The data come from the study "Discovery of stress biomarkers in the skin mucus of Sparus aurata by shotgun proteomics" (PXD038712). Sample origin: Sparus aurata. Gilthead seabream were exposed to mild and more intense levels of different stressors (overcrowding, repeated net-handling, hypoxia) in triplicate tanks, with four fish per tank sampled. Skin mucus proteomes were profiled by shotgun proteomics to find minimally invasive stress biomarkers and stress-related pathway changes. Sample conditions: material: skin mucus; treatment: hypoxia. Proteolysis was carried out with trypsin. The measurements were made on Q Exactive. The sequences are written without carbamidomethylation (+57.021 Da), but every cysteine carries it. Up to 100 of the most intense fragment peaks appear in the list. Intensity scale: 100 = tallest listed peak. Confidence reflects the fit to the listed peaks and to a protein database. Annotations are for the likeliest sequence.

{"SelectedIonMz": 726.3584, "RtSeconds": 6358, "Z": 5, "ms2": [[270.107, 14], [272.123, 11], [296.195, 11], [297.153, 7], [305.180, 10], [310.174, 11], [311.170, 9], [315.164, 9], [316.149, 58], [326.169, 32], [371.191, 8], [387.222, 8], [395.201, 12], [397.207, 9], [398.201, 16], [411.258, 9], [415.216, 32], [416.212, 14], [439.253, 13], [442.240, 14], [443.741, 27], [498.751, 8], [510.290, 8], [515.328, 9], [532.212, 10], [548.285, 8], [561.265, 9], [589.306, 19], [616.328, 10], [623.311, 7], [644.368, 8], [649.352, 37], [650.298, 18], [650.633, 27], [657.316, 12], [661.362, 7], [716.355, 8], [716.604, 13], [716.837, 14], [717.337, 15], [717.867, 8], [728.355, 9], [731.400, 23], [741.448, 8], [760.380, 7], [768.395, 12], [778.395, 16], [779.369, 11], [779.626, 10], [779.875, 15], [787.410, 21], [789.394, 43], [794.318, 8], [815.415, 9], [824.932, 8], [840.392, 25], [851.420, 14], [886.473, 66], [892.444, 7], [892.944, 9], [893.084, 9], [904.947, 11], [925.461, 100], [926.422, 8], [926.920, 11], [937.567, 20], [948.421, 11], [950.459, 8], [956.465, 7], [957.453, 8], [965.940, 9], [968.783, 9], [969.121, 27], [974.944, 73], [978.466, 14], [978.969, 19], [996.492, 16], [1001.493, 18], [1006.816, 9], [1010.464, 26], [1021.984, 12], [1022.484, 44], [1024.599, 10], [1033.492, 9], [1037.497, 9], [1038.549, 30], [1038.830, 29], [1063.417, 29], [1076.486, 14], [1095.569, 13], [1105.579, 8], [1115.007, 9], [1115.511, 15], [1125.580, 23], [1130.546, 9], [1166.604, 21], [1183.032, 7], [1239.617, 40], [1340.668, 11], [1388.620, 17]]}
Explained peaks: 305.18 is y3, 442.24 is y4, 589.31 is y5, 886.47 is y8, 443.74 is y8++, 1001.49 is y9, 1130.55 is y10, 1388.62 is y12, 840.39 is y14++, 926.42 is y16++, 974.94 is y17++, 650.30 is y17+++, 1010.46 is y18++, 968.78 is y26+++, 1038.83 is y28+++, 316.15 is b3, 415.22 is b4, 965.94 is y17-H2O++, 1115.51 is y20-H2O++, 397.21 is b4-H2O, 387.22 is a4, 270.11 is internal PGD, 296.20 is internal VVP, 326.17 is internal PID, 439.25 is internal PIDI, 510.29 is internal PIDIA, 561.27 is internal PGDYK, 650.63 is y17+++ iso1, 926.92 is y16++ iso1, 969.12 is y26+++ iso1
Best match: SVEVVPIDIANKDEVAPGDYKEEEDPSLFHSAK [90%]
Modifications: none; Chemical formula: C160H247N39O57; Calculated monoisotopic mass: 3626.7628 Da; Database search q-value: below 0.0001; Source protein: Phosphatidylinositol transfer protein beta isoform (pitpnb, A0A671UGX7); Location: 131-163; Protein's organism: Sparus aurata; Residues the ladder does not order: S1-E3, P6-I7, D8-V15, G18-D19, Y20-K21, P26-L28, S31-K33